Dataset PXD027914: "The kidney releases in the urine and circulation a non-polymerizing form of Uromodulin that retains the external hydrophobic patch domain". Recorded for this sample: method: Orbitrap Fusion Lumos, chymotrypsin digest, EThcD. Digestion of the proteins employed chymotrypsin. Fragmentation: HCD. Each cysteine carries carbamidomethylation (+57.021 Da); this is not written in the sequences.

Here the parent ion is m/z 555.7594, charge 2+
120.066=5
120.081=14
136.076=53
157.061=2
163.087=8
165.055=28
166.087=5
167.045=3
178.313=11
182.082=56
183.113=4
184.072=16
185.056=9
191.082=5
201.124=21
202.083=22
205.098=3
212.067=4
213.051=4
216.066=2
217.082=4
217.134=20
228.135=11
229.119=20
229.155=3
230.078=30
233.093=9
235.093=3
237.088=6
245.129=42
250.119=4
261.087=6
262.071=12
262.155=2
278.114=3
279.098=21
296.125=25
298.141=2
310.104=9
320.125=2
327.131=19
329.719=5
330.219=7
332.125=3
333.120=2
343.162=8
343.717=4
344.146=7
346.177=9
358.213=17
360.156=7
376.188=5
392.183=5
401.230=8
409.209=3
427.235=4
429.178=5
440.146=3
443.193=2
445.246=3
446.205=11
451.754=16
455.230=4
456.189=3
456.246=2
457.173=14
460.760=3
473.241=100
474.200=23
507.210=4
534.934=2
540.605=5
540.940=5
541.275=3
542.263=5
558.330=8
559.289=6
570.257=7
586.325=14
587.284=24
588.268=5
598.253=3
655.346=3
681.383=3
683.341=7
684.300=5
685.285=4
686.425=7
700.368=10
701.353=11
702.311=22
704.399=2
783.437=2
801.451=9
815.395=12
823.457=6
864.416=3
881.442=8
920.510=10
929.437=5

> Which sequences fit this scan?
NDPFIDLNY, probability 99%

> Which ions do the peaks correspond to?
120.08: imm(F); 136.08: imm(Y); 182.08: y1; 202.08: a2; 212.07: b2-H2O; 213.05: b2-NH3; 230.08: b2; 278.11: y2-H2O; 279.10: y2-NH3; 296.13: y2; 310.10: b3-NH3; 327.13: b3; 343.16: DLN internal; 358.21: PFI internal; 360.16: DPF internal; 376.19: FID internal; 392.18: y3-NH3; 409.21: y3; 446.21: a4; 456.19: b4-H2O; 456.25: IDLN internal; 457.17: b4-NH3; 473.24: DPFI internal; 474.20: b4; 507.21: y4-NH3; 559.29: a5; 570.26: b5-NH3; 586.33: PFIDL internal; 587.28: b5; 684.30: b6-H2O; 685.29: b6-NH3; 700.37: PFIDLN internal; 702.31: b6; 815.40: b7; 864.42: y7-NH3; 881.44: y7; 929.44: b8